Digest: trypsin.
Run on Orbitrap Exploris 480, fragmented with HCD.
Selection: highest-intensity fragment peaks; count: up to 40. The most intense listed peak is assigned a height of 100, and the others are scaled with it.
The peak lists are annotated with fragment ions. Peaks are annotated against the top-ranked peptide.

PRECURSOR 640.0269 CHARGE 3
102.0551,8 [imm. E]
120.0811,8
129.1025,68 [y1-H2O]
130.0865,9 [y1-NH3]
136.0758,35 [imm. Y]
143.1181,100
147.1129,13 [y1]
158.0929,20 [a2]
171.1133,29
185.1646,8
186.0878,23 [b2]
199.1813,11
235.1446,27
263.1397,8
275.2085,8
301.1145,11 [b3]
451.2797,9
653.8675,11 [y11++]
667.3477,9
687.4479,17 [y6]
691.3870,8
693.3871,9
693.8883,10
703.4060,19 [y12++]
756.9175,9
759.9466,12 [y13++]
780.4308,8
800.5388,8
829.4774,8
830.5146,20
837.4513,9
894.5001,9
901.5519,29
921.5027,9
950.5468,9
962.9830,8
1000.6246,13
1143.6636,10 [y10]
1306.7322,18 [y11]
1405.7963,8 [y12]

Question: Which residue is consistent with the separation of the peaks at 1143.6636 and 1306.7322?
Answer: Between the peaks lies a gap of 163.0686, matching tyrosine (Y), for which the residue mass is 163.0633.

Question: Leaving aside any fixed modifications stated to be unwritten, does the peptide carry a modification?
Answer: No modifications to list.

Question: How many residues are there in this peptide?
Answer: Residue count: 17.

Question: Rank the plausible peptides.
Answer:
1) NADVIVYDDLIGEKLLK [very strong, 99%]

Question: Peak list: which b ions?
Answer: b2 and b3.

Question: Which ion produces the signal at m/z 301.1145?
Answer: The annotation at m/z 301.1145 is b3, which stands for the first 3 residues (NAD), charge 1+.

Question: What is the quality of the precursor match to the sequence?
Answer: Calculation gives m/z 640.0226, hence an error of +6.8 ppm.

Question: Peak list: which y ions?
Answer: y1, y6, y10, y11, y12 and y13.